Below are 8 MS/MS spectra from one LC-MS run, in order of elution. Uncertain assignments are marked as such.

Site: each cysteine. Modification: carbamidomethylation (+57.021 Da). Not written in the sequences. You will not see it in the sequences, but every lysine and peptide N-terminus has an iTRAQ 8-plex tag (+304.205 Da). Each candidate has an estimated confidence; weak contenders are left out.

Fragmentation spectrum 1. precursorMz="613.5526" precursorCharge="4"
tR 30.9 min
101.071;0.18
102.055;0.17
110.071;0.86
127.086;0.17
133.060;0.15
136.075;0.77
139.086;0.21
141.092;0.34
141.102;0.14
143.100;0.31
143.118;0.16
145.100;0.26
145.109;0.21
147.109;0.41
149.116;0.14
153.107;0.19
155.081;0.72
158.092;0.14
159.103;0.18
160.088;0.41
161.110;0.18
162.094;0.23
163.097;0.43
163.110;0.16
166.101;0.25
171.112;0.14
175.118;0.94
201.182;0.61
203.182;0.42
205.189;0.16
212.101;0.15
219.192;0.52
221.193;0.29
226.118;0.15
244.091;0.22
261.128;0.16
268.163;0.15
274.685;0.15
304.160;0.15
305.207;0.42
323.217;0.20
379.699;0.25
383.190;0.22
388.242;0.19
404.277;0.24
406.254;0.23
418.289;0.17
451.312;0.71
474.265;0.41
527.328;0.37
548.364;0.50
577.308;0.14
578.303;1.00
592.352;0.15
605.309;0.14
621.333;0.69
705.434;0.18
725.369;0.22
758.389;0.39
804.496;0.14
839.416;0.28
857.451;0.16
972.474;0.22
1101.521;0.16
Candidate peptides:
1. TGN(+0.98)FNPGIDQEDVHFAVER as its M+1 isotope	90%
Modifications: deamidation on N3
Theoretical neutral mass: 2449.1817 Da
Bond coverage: 12 of 18
Observed mass: 2450.181 Da (M+1 peak)
Interpreted peaks: {"175.118": "y1 +R", "304.160": "y2 +E", "474.265": "y4 +AV", "621.333": "y5 +F", "758.389": "y6 +H", "379.699": "y6 2+", "857.451": "y7 +V", "972.474": "y8 +D", "1101.521": "y9 +E", "406.254": "b1 +T", "578.303": "b3 +GN(+0.98)", "725.369": "b4 +F", "839.416": "b5 +N", "158.092": "y1-NH3", "268.163": "int. PGI", "383.190": "int. PGID", "101.071": "imm Q", "102.055": "imm E", "110.071": "imm H"}

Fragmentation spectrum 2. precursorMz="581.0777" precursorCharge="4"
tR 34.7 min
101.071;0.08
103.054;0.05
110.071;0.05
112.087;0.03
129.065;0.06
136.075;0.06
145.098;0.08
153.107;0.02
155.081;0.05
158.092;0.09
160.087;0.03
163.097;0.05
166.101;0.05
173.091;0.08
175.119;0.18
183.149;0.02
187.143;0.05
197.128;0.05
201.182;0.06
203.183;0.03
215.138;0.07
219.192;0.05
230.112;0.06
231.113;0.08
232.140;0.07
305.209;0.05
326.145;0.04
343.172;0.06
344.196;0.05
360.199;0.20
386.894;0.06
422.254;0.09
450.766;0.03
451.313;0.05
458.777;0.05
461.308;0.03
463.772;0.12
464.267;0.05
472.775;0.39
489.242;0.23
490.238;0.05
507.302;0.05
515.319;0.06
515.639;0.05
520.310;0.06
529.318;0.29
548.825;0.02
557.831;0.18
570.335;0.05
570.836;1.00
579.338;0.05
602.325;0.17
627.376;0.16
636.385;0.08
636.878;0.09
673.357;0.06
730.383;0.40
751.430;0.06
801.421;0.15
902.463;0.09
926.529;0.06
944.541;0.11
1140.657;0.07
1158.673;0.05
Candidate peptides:
1. RPTPSTITLFTAGALEQGR as its M+1 isotope	99%
Modifications: only the fixed ones
Theoretical neutral mass: 2319.2853 Da
Bond coverage: 15 of 18
Observed mass: 2320.282 Da (M+1 peak)
Interpreted peaks: {"175.119": "y1 +R", "232.140": "y2 +G", "360.199": "y3 +Q", "489.242": "y4 +E", "602.325": "y5 +L", "673.357": "y6 +A", "730.383": "y7 +G", "801.421": "y8 +A", "902.463": "y9 +T", "461.308": "b1 +R", "422.254": "b5 2+", "944.541": "b6 +T", "472.775": "b6 2+", "529.318": "b7 2+ +I", "1158.673": "b8 +T", "636.385": "b9 2+ +L", "158.092": "y1-NH3", "343.172": "y3-NH3", "926.529": "b6-H2O", "463.772": "b6-H2O 2+", "464.267": "b6-NH3 2+", "520.310": "b7-H2O 2+", "1140.657": "b8-H2O", "570.836": "b8-H2O 2+", "627.376": "b9-H2O 2+", "751.430": "b11-H2O 2+", "129.065": "int. AG", "145.098": "int. TA-CO", "155.081": "int. TA-H2O", "173.091": "int. TA", "187.143": "int. TI-CO", "197.128": "int. TI-H2O", "215.138": "int. TI", "230.112": "int. TAG", "101.071": "imm Q", "112.087": "imm R-NH3"}

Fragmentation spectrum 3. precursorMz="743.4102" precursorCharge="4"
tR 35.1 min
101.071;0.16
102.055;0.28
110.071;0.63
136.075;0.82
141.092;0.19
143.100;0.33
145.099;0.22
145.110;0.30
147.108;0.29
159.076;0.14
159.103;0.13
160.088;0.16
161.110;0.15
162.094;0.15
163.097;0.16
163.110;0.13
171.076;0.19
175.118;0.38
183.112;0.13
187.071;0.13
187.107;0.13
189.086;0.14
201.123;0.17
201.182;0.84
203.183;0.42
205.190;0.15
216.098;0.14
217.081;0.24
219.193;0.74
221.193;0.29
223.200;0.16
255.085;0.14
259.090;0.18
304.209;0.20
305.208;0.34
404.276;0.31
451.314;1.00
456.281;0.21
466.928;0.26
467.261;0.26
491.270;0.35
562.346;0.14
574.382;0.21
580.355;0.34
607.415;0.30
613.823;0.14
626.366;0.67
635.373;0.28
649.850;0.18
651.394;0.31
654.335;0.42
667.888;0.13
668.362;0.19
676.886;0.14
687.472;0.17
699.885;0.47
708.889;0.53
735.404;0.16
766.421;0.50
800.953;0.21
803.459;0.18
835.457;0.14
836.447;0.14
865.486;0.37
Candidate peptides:
1. VGILHSLSGTM(+15.99)AISETSVVDAEK as its M+2 isotope	99%
Modifications: oxidation on M11
Theoretical neutral mass: 2967.6048 Da
Bond coverage: 12 of 22
Observed mass: 2969.612 Da (M+2 peak)
Interpreted peaks: {"451.314": "y1 +K", "580.355": "y2 +E", "651.394": "y3 +A", "766.421": "y4 +D", "865.486": "y5 +V", "404.276": "b1 +V", "574.382": "b3 +GI", "687.472": "b4 +L", "456.281": "b6 2+ +HS", "635.373": "b10 2+", "708.889": "b11 2+ +M(+15.99)", "800.953": "b13 2+ +AI", "562.346": "y2-H2O", "626.366": "b10-H2O 2+", "699.885": "b11-H2O 2+", "735.404": "b12-H2O 2+", "835.457": "b14-H2O 2+", "102.055": "imm E", "110.071": "imm H", "305.208": "intact tag"}

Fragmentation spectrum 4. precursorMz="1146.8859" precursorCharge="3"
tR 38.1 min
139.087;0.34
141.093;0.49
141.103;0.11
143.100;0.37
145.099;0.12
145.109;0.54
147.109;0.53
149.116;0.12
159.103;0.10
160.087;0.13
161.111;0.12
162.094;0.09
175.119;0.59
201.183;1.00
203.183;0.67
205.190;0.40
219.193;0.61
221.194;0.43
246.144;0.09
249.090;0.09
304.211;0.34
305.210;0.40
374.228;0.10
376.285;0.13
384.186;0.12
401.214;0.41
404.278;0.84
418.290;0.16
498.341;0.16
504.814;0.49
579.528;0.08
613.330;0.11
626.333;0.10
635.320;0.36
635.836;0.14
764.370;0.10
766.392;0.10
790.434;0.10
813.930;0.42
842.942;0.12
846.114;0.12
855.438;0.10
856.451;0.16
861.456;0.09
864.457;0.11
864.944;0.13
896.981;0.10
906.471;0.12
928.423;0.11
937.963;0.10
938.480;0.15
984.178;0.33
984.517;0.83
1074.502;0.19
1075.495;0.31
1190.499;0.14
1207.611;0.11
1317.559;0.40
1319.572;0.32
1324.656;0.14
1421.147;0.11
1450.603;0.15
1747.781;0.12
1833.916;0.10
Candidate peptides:
1. VGKDCTIEDTMLM(+15.99)GADFYESFPER as its M+3 isotope	45%
2. VGKDCTIEDTM(+15.99)LMGADFYESFPER as its M+3 isotope	45%
These differ only in where the modification sits.
Observed mass: 3437.636 Da (M+3 peak)
Interpreted peaks (first sequence): {"175.119": "y1 +R", "401.214": "y3 +PE", "635.320": "y5 +SF", "764.370": "y6 +E", "1074.502": "y8 +FY", "1317.559": "y11 +GAD", "404.278": "b1 +V", "504.814": "b4 2+ +GKD", "813.930": "b9 2+", "864.457": "b10 2+ +T", "384.186": "y3-NH3", "855.438": "b10-H2O 2+", "376.285": "a1", "305.210": "intact tag"}

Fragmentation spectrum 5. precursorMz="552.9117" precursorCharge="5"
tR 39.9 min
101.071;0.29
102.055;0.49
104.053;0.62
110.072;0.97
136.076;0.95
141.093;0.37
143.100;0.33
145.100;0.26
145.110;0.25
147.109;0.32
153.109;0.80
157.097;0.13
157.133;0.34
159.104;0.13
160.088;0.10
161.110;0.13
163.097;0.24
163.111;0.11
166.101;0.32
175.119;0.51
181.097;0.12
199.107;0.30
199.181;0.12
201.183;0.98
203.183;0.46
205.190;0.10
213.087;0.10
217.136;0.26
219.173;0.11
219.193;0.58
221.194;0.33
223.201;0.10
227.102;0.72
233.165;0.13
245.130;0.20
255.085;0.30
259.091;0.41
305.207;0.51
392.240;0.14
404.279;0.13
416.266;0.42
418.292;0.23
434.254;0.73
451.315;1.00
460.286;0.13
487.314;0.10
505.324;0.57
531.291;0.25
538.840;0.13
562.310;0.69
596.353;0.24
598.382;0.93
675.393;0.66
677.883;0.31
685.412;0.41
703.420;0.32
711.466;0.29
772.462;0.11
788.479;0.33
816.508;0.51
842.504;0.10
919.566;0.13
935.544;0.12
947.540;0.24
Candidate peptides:
1. EQLIFPEIEYDKIDQIR as its M+3 isotope	99%
Modifications: only the fixed ones
Theoretical neutral mass: 2756.5210 Da
Bond coverage: 11 of 16
Observed mass: 2759.522 Da (M+3 peak)
Interpreted peaks: {"175.119": "y1 +R", "416.266": "y3 +QI", "531.291": "y4 +D", "538.840": "y6 2+ +KI", "596.353": "y7 2+ +D", "677.883": "y8 2+ +Y", "434.254": "b1 +E", "562.310": "b2 +Q", "675.393": "b3 +L", "788.479": "b4 +I", "935.544": "b5 +F", "101.071": "imm Q", "102.055": "imm E", "136.076": "imm Y"}

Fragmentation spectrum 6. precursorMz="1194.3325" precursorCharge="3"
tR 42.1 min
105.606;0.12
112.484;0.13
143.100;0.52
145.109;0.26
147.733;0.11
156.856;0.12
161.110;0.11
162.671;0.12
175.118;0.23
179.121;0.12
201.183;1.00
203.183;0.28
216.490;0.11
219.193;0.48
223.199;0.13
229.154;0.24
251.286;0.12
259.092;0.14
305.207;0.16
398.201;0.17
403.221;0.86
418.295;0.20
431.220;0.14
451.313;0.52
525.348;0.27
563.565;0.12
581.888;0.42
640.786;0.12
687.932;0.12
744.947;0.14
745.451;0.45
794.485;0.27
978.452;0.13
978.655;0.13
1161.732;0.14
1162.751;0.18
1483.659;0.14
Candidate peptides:
1. IKQALPDGGVIFNTLN(+0.98)GDSNVAFFK as its M+2 isotope	55%
2. IKQALPDGGVIFN(+0.98)TLNGDSNVAFFK as its M+2 isotope	20%
3. IKQALPDGGVIFNTLNGDSN(+0.98)VAFFK as its M+2 isotope	10%
4. IKQALPDGGVIFNTLNGDSNVAFFK as its M+3 isotope	5%
Deamidation and a 13C precursor both add about 1 Da.
Observed mass: 3579.976 Da (M+2 peak)
Interpreted peaks (first sequence): {"451.313": "y1 +K", "745.451": "y3 +FF", "418.295": "b1 +I", "978.655": "b3 +KQ", "525.348": "b4 2+ +A", "581.888": "b5 2+ +L", "687.932": "b7 2+ +PD", "744.947": "b9 2+ +GG", "794.485": "b10 2+ +V"}

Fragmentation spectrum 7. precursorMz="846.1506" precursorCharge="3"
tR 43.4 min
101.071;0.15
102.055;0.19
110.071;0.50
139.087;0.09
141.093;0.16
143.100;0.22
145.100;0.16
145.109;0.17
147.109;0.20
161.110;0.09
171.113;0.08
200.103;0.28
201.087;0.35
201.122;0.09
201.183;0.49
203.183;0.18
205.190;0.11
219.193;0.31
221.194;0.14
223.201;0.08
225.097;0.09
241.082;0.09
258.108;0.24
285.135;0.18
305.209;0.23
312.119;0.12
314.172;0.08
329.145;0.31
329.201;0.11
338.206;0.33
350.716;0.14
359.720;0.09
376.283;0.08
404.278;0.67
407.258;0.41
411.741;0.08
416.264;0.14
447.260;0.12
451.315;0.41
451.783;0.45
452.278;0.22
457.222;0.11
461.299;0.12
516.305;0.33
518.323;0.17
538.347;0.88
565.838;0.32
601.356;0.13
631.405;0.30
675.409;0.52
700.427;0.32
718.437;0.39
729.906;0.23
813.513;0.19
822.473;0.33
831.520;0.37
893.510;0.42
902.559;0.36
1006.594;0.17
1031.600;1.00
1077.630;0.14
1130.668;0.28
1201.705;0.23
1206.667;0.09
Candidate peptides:
1. VGGLSIAEVAQEAIAFHSK as its M+1 isotope	99%
Modifications: only the fixed ones
Theoretical neutral mass: 2534.4318 Da
Bond coverage: 18 of 18
Observed mass: 2535.430 Da (M+1 peak)
Interpreted peaks: {"451.315": "y1 +K", "538.347": "y2 +S", "675.409": "y3 +H", "338.206": "y3 2+", "822.473": "y4 +F", "411.741": "y4 2+", "893.510": "y5 +A", "447.260": "y5 2+", "1006.594": "y6 +I", "1077.630": "y7 +A", "1206.667": "y8 +E", "404.278": "b1 +V", "461.299": "b2 +G", "518.323": "b3 +G", "631.405": "b4 +L", "718.437": "b5 +S", "831.520": "b6 +I", "902.559": "b7 +A", "1031.600": "b8 +E", "1130.668": "b9 +V", "1201.705": "b10 +A", "329.201": "y3-H2O 2+", "700.427": "b5-H2O", "813.513": "b6-H2O", "376.283": "a1", "171.113": "int. GL", "200.103": "int. AQ", "201.087": "int. AE", "201.122": "int. LS", "225.097": "int. HS", "258.108": "int. QE", "285.135": "int. FH", "314.172": "int. IAE", "329.145": "int. AQE", "101.071": "imm Q", "102.055": "imm E", "110.071": "imm H", "305.209": "intact tag"}

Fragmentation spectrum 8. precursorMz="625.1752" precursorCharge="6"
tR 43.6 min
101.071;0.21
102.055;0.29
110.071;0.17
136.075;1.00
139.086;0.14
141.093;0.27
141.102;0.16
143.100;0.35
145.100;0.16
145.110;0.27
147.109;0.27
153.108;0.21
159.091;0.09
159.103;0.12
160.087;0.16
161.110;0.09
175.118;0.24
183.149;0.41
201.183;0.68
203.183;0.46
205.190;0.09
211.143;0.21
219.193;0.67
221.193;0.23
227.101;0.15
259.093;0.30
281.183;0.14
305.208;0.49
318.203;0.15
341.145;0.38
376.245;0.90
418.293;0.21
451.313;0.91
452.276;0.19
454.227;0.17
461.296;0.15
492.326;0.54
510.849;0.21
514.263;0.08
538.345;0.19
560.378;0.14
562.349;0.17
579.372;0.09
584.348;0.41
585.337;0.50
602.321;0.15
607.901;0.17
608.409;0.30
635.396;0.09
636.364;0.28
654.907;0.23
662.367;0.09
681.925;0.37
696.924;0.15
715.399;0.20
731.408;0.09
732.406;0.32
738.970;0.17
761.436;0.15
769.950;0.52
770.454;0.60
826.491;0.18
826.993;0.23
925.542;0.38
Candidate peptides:
1. APYYGEFKPENLLFNANLQEFAQK as its M+2 isotope	35%
2. APYYGEFKPENLLFNAN(+0.98)LQEFAQK as its M+1 isotope	5%
3. APYYGEFKPEN(+0.98)LLFNANLQEFAQK as its M+1 isotope	5%
4. APYYGEFKPENLLFN(+0.98)ANLQEFAQK as its M+1 isotope	5%
5. another sequence or form	50%
Deamidation and a 13C precursor both add about 1 Da.
Observed mass: 3745.008 Da (M+2 peak)
Interpreted peaks (first sequence): {"451.313": "y1 +K", "579.372": "y2 +Q", "376.245": "b1 +A", "636.364": "b3 +PY", "562.349": "y2-NH3", "341.145": "int. PEN", "454.227": "int. PENL", "101.071": "imm Q", "102.055": "imm E", "136.075": "imm Y", "305.208": "intact tag"}

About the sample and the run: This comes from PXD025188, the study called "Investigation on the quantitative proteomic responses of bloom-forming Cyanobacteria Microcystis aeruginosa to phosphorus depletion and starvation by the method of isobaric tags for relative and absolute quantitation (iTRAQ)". In terms of species, the sample is from Microcystis aeruginosa. Experimental condition: strain: FACHB-905; material: cells; medium: BG-11 with varied phosphorus; time: 7 days; mixed conditions: phosphorus 5.4 mg/L (2 replicates), 0.054 mg/L (3 replicates), 0 mg/L (3 replicates); fraction: SCX fraction 10. The peptides come from proteins digested with trypsin. Recorded with HCD fragmentation (instrument: Q Exactive HF).